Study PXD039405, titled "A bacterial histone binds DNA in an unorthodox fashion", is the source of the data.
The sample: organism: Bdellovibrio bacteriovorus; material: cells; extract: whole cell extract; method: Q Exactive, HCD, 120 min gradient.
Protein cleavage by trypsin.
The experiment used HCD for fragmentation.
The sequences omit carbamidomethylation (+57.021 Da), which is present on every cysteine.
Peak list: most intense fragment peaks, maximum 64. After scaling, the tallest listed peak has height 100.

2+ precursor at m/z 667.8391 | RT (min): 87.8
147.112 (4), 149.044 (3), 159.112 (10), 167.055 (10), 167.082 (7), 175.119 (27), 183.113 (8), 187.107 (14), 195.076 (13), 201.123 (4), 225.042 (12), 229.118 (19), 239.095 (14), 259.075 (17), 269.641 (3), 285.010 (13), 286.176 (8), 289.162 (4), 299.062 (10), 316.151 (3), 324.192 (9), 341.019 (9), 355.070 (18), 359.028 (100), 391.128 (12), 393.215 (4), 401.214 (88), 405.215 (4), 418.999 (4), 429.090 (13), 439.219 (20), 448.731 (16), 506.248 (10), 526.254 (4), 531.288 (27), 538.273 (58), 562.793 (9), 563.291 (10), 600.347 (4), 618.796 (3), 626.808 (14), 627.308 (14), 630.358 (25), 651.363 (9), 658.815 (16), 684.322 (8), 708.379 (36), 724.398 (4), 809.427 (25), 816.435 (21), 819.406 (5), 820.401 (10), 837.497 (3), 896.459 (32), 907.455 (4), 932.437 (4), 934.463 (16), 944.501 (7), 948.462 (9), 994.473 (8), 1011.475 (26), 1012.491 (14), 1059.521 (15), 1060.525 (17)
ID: (pyro)-QVLDSTGIHPER (secure)
Calculated mass: 1333.6626 Da
Mass error: +0.8 ppm
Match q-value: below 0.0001
Measured neutral mass: 1333.664 Da
Order not fixed by the main ion series: Q1-V2, P10-E11
Explained peaks: y3 at 401.214, y4 at 538.273, y6 at 708.379, y8 at 896.459, y1 at 175.119, y9 at 1011.475, y7 at 809.427, b4 at 439.219, int LD at 229.118, b9 at 934.463, y8++ at 448.731, b6 at 627.308, y10++ M+1 at 563.291, y9++ at 506.248, y5 at 651.363, b3 at 324.192, y10++ at 562.793, b7 at 684.322, a2 at 183.113, y9-NH3 at 994.473, b5 at 526.254, y7++ at 405.215, int LD-CO at 201.123, int LDS at 316.151
Looks chimeric with: QM(ox)DQWVELNR (2+), giving y2 at 289.162, b3 at 391.128, y4 at 531.288, y5 at 630.358, y6 at 816.435, y7 at 944.501, y8 at 1059.521